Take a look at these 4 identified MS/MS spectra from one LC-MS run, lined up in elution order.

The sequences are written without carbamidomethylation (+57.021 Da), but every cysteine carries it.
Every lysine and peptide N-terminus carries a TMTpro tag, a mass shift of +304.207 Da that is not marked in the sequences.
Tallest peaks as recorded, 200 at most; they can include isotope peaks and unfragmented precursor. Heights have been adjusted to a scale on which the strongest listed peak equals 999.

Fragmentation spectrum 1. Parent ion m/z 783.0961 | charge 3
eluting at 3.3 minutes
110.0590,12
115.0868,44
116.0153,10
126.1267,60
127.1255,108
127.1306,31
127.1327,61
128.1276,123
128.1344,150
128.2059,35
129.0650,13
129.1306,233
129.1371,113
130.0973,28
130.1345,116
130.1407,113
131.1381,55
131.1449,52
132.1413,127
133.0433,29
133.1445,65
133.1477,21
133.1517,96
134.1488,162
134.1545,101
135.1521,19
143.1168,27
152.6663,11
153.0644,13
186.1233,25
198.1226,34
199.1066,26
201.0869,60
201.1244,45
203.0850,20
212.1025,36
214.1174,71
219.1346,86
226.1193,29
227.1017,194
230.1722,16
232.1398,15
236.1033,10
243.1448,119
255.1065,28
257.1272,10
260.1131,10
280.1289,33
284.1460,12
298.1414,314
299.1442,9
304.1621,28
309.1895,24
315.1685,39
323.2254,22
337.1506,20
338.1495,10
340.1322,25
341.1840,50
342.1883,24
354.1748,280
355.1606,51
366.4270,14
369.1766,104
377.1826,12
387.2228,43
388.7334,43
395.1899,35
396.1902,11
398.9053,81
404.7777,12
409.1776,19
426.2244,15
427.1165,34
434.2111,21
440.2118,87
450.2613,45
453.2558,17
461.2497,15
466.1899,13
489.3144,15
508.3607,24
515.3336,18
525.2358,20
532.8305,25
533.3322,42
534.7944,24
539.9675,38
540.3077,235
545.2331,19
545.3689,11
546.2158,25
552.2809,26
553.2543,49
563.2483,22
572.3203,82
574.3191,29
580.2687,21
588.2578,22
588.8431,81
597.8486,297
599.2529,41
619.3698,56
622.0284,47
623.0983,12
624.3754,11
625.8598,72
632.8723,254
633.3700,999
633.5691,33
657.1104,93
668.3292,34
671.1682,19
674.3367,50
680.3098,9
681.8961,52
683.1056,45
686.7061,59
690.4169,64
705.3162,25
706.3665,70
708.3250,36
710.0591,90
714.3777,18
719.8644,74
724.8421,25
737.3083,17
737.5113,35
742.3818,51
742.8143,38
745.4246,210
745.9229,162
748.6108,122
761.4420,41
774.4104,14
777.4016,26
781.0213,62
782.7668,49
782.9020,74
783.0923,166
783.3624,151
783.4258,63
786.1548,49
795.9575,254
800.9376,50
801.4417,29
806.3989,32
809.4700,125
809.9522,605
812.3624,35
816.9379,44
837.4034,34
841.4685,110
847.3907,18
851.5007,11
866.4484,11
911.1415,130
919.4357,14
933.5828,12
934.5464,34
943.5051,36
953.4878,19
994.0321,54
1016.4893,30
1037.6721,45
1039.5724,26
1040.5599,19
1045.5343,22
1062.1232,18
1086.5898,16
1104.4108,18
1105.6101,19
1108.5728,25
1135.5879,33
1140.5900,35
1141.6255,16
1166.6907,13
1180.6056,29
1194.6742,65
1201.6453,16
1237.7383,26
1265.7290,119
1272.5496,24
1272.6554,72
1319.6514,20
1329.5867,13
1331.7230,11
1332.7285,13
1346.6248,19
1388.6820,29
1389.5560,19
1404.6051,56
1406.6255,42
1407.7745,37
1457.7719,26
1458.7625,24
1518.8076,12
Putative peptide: KAQEEAPQQPEAAAAVT
Conf.: confident, 99%
Alternatives: none
Mods: only the fixed ones; Chemical formula: C89[13C]14H169N23[15N]4O34; Backbone bonds with an ion: 9 of 16; From protein: Band 4.1-like protein 1 (EPB41L1, Q9H4G0); Taxon: Homo sapiens; Measured neutral mass: 2346.266 Da
Fragment annotation: b6(2+) at 633.37 | b9(2+) at 809.95 | b5(2+) at 597.85 | int(PQQ) at 354.17 | reporter at 129.13 | parent(3+) at 783.09 | reporter at 134.15 | reporter at 128.13 | reporter at 132.14 | reporter at 128.13 | b6 at 1265.73 | reporter at 130.13 | reporter at 129.14 | reporter at 130.14 | reporter at 127.13 | int(PEAA) at 369.18 | reporter at 134.15 | reporter at 133.15 | int(PEAAA) at 440.21 | y2 at 219.13 | b5-H2O(2+) at 588.84 | int(AAA) at 214.12 | reporter at 133.14 | b5 at 1194.67 | parent(3+)+i at 783.43 | reporter at 127.13 | reporter at 126.13 | reporter at 131.14 | b13(2+) at 994.03 | b7(2+) at 681.90 | reporter at 131.14 | int(QPE) at 355.16 | b9-H2O(2+) at 800.94 | y2-H2O at 201.12 | b4(2+) at 533.33 | b1 at 737.51 | y12-H2O at 1135.59 | reporter at 127.13 | b9-H2O(2+)+i at 801.44 | a6 at 1237.74 | int(PQQPE) at 580.27 | reporter at 133.15 | int(QPE-H2O) at 337.15 | b16-H2O(2+) at 1105.61 | reporter at 135.15 | a5 at 1166.69 | b2(2+) at 404.78

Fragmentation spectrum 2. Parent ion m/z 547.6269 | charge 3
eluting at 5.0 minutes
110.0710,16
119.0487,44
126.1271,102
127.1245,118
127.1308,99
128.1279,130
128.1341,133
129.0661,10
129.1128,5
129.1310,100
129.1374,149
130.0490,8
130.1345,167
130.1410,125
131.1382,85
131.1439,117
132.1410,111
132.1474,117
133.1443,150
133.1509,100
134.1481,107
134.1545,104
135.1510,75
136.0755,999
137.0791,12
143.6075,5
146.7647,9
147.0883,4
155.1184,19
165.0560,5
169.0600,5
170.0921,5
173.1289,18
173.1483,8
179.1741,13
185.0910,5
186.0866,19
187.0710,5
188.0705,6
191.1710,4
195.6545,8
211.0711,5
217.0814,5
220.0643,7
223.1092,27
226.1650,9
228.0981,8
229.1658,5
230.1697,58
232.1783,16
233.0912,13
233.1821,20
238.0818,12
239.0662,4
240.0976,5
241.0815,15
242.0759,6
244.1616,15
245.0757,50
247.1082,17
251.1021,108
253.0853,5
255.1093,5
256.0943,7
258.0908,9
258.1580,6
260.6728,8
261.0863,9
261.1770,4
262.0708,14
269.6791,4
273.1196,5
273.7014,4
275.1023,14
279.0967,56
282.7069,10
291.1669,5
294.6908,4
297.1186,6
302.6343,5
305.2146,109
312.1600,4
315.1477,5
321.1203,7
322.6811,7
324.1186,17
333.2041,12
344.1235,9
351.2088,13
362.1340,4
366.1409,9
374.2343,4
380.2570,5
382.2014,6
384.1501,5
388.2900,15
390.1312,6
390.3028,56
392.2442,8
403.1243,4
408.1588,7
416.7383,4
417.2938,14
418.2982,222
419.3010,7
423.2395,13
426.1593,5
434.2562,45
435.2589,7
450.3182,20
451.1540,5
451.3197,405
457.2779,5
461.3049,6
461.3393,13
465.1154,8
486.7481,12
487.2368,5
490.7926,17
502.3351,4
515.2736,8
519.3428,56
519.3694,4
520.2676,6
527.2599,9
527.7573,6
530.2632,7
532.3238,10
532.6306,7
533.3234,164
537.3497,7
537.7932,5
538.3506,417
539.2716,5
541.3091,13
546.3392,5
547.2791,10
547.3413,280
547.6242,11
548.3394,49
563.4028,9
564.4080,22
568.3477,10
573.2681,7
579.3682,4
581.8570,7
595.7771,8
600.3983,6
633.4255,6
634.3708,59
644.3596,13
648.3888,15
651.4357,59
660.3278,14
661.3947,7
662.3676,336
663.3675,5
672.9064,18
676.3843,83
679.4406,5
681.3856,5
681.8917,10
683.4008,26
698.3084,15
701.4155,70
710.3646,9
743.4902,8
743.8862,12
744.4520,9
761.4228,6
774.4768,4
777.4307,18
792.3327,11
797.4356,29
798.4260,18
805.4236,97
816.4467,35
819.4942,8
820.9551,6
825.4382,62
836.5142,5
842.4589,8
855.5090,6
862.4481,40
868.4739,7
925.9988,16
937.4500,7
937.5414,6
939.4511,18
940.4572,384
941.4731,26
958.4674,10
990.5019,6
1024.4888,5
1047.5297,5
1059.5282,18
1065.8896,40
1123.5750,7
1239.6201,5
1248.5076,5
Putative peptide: IDEYDYSK
Conf.: confident, 99%
Alternatives: none
Mods: only the fixed ones; Chemical formula: C62[13C]14H115N11[15N]4O24; Backbone bonds with an ion: 7 of 7; From protein: Succinate dehydrogenase [ubiquinone] flavoprotein subunit, mitochondrial (SDHA, P31040); Taxon: Homo sapiens; Measured neutral mass: 1639.859 Da
Fragment annotation: imm(Y) at 136.08 | y2 at 538.35 | y1 at 451.32 | b5 at 940.46 | b3 at 662.37 | b1 at 418.30 | reporter at 130.13 | b2 at 533.32 | reporter at 133.14 | reporter at 129.14 | reporter at 128.13 | reporter at 128.13 | reporter at 130.14 | reporter at 127.12 | reporter at 131.14 | reporter at 132.15 | reporter at 132.14 | cleaved tag at 305.21 | int(YS) at 251.10 | reporter at 134.15 | reporter at 134.15 | reporter at 126.13 | reporter at 133.15 | reporter at 129.13 | reporter at 127.13 | reporter at 131.14 | reporter at 135.15 | y3 at 701.42 | b4 at 825.44 | a3 at 634.37 | a1 at 390.30 | int(YD) at 279.10 | int(DE) at 245.08 | y4 at 816.45 | a4 at 797.44 | int(YS-CO) at 223.11 | y3-H2O at 683.40 | y4-H2O at 798.43 | int(YS-H2O) at 233.09 | b3-H2O at 644.36 | y3(2+) at 351.21 | imm(Y)+i at 137.08 | parent(3+) at 547.62 | y1(2+) at 226.17 | y2-H2O(2+) at 260.67 | b1+i at 419.30 | int(DE-CO) at 217.08 | b3+i at 663.37 | y2(2+) at 269.68 | y2-H2O(2+)+i at 261.18

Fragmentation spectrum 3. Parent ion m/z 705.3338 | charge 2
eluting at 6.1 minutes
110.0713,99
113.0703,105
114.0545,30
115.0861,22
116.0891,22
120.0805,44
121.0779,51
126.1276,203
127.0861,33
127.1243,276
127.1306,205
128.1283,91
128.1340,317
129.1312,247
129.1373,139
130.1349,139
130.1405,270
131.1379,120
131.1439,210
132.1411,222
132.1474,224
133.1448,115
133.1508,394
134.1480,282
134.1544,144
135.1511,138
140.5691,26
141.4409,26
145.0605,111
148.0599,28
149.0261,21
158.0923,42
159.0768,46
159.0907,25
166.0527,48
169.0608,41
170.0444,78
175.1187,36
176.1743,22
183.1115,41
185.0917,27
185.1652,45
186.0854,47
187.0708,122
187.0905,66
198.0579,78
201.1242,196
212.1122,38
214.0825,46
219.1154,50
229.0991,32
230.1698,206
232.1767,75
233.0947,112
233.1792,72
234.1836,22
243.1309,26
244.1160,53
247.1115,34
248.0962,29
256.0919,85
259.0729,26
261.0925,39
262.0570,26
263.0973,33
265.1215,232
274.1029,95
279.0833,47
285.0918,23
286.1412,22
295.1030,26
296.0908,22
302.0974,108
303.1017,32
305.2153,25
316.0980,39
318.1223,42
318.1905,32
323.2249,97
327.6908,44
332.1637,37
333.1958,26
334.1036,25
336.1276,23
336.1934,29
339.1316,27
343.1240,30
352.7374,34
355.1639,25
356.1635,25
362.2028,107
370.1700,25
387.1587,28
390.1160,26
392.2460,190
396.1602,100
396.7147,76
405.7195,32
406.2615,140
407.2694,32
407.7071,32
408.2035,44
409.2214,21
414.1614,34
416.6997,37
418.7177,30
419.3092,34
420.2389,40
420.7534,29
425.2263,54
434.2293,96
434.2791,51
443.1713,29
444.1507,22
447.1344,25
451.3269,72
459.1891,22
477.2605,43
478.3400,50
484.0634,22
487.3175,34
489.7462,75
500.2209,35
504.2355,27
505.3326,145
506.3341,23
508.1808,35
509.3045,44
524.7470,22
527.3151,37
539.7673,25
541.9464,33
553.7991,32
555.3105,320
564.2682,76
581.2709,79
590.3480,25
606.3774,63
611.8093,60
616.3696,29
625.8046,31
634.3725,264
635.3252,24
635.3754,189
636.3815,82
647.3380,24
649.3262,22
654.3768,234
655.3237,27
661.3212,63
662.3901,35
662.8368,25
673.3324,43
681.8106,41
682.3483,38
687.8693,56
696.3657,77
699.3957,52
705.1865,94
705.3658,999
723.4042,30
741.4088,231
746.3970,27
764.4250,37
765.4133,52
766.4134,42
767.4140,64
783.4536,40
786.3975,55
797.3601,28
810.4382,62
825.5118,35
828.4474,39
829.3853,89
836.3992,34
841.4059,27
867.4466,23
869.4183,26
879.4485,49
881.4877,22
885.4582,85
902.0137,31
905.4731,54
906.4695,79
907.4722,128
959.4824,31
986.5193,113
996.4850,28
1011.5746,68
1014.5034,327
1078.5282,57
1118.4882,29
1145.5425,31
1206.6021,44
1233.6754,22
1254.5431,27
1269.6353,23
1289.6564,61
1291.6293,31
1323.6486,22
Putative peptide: SYVSSGEMM[+15.9949]V
Conf.: confident, 98%
Alternatives: none
Mods: oxidation on M9; Chemical formula: C53[13C]7H97N11[15N]2O21S2; Backbone bonds with an ion: 8 of 9; From protein: Glial fibrillary acidic protein (GFAP, P14136); Taxon: Homo sapiens; Measured neutral mass: 1408.653 Da
Fragment annotation: reporter at 133.15 | b7 at 1014.50 | b2 at 555.31 | reporter at 128.13 | reporter at 134.15 | reporter at 127.12 | reporter at 130.14 | reporter at 129.13 | b3 at 654.38 | y2 at 265.12 | b4 at 741.41 | reporter at 132.15 | reporter at 132.14 | reporter at 131.14 | reporter at 127.13 | reporter at 126.13 | y2-CH4SO at 201.12 | b1 at 392.25 | reporter at 134.15 | reporter at 130.13 | reporter at 129.14 | reporter at 135.15 | reporter at 131.14 | reporter at 133.14 | y3 at 396.16 | int(SGE) at 274.10 | reporter at 128.13 | int(SGE-H2O) at 256.09 | b6 at 885.46 | b5-H2O at 810.44 | parent-CH4SO(2+) at 673.33 | b5 at 828.45 | a2 at 527.32 | y3-CH4SO at 332.16 | y2-H2O at 247.11 | b8 at 1145.54 | b4-H2O at 723.40 | b7-H2O at 996.49 | cleaved tag at 305.22 | b6-H2O at 867.45

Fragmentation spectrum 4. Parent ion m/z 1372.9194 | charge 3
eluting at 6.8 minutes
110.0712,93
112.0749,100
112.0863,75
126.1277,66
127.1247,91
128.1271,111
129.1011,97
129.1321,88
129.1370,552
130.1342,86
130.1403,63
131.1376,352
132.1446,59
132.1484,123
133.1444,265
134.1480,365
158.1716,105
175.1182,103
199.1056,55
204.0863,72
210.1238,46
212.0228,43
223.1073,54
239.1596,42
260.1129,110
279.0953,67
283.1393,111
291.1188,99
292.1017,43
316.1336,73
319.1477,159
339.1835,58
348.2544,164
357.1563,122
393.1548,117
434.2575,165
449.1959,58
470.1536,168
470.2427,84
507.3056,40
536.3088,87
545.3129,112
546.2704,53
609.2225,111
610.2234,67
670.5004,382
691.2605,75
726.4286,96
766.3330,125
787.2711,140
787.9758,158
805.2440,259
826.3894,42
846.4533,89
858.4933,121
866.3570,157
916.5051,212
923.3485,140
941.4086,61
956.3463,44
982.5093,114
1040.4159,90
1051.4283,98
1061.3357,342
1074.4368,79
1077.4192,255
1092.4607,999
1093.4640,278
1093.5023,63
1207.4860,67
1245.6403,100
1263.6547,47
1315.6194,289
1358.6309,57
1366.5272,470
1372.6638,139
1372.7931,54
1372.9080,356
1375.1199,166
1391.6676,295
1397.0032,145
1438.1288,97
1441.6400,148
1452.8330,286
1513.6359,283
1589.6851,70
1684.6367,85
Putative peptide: ETPNLGPYSPCVLCACNGHSETCDPETGVCNCR with an M+1 precursor
Conf.: probable, 90%
Alternatives: none
Mods: only the fixed ones; Chemical formula: C159[13C]7H260N48[15N]2O60S6; Backbone bonds with an ion: 11 of 32; From protein: Laminin subunit gamma-1 (LAMC1, P11047); Taxon: Homo sapiens; Measured neutral mass: 4115.736 Da (M+1 peak)
Fragment annotation: y9 at 1092.46 | reporter at 129.14 | reporter at 134.15 | reporter at 131.14 | y9+i at 1093.46 | reporter at 133.14 | b6 at 916.51 | b22(2+) at 1375.12 | b1 at 434.26 | y7 at 866.36 | reporter at 132.15 | int(PCV) at 357.16 | reporter at 128.13 | y4 at 609.22 | y1 at 175.12 | b9-H2O at 1245.64 | imm(H) at 110.07 | reporter at 127.12 | reporter at 129.13 | reporter at 130.13 | y14 at 1684.64 | int(PCVL) at 470.24 | y9-H2O at 1074.44 | imm(R-NH3) at 112.09 | y5-NH3 at 691.26 | y10 at 1207.49 | y4+i at 610.22 | reporter at 126.13 | reporter at 130.14 | reporter at 132.14 | y3 at 449.20 | b9 at 1263.65 | a2 at 507.31

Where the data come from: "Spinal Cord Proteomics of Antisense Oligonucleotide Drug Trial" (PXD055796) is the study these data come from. Species sampled: Homo sapiens. Recorded for this sample: run type: fraction series; material: spinal cord tissue; extract: high-pH reversed-phase peptide fraction; fraction: 60. Digestion enzyme: trypsin. MS2 spectra: HCD, acquired on Orbitrap Astral.